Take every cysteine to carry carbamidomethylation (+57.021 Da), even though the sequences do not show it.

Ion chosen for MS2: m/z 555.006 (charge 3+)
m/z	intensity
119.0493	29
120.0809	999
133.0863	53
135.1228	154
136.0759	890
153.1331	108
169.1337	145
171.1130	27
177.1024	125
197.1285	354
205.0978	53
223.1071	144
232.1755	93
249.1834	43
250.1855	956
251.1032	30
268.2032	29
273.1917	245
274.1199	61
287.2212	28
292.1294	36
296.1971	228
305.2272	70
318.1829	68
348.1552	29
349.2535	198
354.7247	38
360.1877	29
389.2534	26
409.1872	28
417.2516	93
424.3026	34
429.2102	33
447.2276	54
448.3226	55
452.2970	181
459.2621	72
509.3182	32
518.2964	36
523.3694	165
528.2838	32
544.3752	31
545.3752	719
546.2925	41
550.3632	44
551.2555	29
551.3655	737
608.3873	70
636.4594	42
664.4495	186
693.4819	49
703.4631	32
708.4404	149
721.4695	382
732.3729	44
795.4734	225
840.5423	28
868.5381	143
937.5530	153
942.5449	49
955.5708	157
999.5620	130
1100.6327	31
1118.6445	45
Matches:
1. K(+6)GIFVIGFSYPVVPK(+6) (near certain)
Modified residues: a heavy SILAC label on K1 and a heavy SILAC label on K15; Monoisotopic mass: 1661.9948 Da; Protein match: 2-amino-3-ketobutyrate coenzyme A ligase, mitochondrial (Gcat, O88986); Protein positions: 366-380; Organism: Mus musculus; Measured neutral mass: 1661.996 Da; Stretches of unproven order: K1-I3
Annotated peaks:
  120.0809 imm F
  135.1228 y1-18
  136.0759 imm Y
  153.1331 y1
  169.1337 int(PV-28)
  171.1130 int(GI)
  177.1024 int(GF-28)
  197.1285 int(PV)
  205.0978 int(GF)
  223.1071 int(SY-28)
  232.1755 y2-18
  250.1855 y2
  251.1032 int(SY)
  273.1917 y5^2+
  274.1199 int(GFS-18)
  287.2212 b3-18
  292.1294 int(GFS)
  296.1971 int(PVV)
  305.2272 b3
  318.1829 int(GIF)
  348.1552 int(SYP)
  349.2535 y3
  354.7247 y6^2+
  417.2516 int(GIFV)
  424.3026 a4
  447.2276 int(SYPV)
  448.3226 y4
  452.2970 b4
  459.2621 int(YPVV)
  523.3694 a5
  545.3752 y5
  551.3655 b5
  664.4495 b6
  703.4631 b7-18
  708.4404 y6
  721.4695 b7
  795.4734 y7
  840.5423 a8
  868.5381 b8
  937.5530 b9-18
  942.5449 y8
  955.5708 b9
  999.5620 y9
  1100.6327 b10-18
  1118.6445 b10

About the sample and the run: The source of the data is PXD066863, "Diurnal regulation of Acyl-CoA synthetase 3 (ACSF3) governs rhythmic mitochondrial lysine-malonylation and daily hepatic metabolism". Species of origin: Mus musculus. Sample conditions: material: liver; genotype: Acsf3 knockdown (sh-Acsf3); time: 21 hour; extract: anti-malonyl-lysine antibody enrichment; spike-in: heavy SILAC liver reference mix. The digest was prepared with trypsin. MS2 spectra: HCD, acquired on Orbitrap Exploris 480.